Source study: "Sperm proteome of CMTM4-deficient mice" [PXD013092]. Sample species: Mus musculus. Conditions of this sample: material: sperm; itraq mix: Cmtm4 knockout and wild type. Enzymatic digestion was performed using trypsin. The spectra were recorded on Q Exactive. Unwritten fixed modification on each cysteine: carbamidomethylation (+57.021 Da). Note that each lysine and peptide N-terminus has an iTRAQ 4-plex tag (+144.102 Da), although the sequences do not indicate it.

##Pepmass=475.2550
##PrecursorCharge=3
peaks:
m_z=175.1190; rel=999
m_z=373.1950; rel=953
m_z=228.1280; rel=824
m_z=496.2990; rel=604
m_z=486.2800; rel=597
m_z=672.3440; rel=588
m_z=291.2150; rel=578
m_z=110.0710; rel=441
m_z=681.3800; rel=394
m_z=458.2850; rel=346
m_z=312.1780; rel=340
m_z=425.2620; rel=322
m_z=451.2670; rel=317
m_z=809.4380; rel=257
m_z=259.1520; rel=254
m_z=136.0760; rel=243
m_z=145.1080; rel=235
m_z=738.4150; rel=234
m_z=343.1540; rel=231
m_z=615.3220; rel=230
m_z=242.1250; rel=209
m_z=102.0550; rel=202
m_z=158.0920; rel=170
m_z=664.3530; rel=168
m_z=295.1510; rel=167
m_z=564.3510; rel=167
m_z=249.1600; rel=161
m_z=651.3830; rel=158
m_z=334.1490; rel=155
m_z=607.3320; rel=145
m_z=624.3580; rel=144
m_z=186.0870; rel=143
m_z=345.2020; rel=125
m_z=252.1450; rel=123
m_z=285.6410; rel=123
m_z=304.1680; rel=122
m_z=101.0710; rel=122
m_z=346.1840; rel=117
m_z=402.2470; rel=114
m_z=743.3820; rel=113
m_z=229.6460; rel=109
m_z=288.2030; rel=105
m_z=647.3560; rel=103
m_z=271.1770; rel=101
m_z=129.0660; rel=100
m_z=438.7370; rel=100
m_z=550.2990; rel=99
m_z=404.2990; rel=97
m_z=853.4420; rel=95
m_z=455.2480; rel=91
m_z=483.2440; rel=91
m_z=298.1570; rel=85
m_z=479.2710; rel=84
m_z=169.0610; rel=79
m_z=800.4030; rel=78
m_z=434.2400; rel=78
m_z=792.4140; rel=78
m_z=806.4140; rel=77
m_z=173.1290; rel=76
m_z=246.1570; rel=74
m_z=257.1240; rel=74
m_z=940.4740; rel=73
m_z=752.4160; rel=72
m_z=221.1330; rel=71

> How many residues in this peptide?
12 residues.

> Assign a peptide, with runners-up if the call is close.
1) NNIEGAGQALHR [high, 99%]

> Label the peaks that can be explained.
175.1190 -> y1 | 312.1780 -> y2 | 425.2620 -> y3 | 496.2990 -> y4 | 624.3580 -> y5 | 681.3800 -> y6 | 752.4160 -> y7 | 809.4380 -> y8 | 259.1520 -> b1 | 373.1950 -> b2 | 486.2800 -> b3 | 615.3220 -> b4 | 672.3440 -> b5 | 743.3820 -> b6 | 800.4030 -> b7 | 158.0920 -> y1-NH3 | 295.1510 -> y2-NH3 | 479.2710 -> y4-NH3 | 607.3320 -> y5-NH3 | 304.1680 -> y5-NH3^2 | 664.3530 -> y6-NH3 | 792.4140 -> y8-NH3 | 345.2020 -> a2 | 458.2850 -> a3 | 129.0660 -> int. GA | 186.0870 -> int. GQ | 257.1240 -> int. AGQ | 101.0710 -> imm(Q) | 102.0550 -> imm(E) | 110.0710 -> imm(H) | 145.1080 -> whole tag

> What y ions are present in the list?
y1, y2, y3, y4, y5, y6, y7 and y8.

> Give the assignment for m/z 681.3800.
The peak at m/z 681.3800 comes from y6, that is, the last 6 residues (GQALHR), charge 1+.

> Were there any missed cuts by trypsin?
Missed sites: 0.

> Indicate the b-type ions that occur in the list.
b1, b2, b3, b4, b5, b6 and b7.